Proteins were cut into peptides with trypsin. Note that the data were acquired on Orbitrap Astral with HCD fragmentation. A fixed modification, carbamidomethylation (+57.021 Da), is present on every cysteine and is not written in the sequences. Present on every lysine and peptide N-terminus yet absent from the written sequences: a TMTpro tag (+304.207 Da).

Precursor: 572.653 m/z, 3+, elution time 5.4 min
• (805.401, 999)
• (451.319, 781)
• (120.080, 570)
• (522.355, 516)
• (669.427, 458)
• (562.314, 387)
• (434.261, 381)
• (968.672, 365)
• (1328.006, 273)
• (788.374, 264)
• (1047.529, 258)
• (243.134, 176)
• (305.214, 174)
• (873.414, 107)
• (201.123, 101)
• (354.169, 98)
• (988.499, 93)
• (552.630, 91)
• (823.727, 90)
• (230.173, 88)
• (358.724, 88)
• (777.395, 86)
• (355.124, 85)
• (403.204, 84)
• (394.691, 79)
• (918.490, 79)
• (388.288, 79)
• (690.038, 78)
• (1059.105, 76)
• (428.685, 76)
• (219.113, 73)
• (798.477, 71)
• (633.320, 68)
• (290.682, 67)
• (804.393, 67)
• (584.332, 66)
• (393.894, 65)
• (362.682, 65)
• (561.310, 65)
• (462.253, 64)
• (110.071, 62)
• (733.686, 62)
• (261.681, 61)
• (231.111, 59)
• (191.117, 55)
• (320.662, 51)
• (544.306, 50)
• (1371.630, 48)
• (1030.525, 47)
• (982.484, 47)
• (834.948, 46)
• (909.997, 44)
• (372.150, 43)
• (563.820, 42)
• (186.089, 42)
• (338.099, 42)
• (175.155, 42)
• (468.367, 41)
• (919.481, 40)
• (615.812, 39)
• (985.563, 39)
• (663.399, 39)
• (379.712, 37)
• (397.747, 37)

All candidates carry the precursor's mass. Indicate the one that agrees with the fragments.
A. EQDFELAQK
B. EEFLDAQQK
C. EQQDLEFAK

Candidate C, EQQDLEFAK. Matching the b and y ions to the spectrum gives 3 for A, 2 for B and 10 for C.

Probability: 99%
Identified fragments: {"120.080": "imm F", "191.117": "int(FA-CO)", "219.113": "int(FA)", "243.134": "int(LE)", "261.681": "y2++", "305.214": "cleaved tag", "372.150": "int(QQD)", "434.261": "b1", "451.319": "y1", "522.355": "y2", "544.306": "b2-H2O", "562.314": "b2", "669.427": "y3", "788.374": "b4-NH3", "798.477": "y4", "805.401": "b4", "918.490": "b5", "1047.529": "b6"}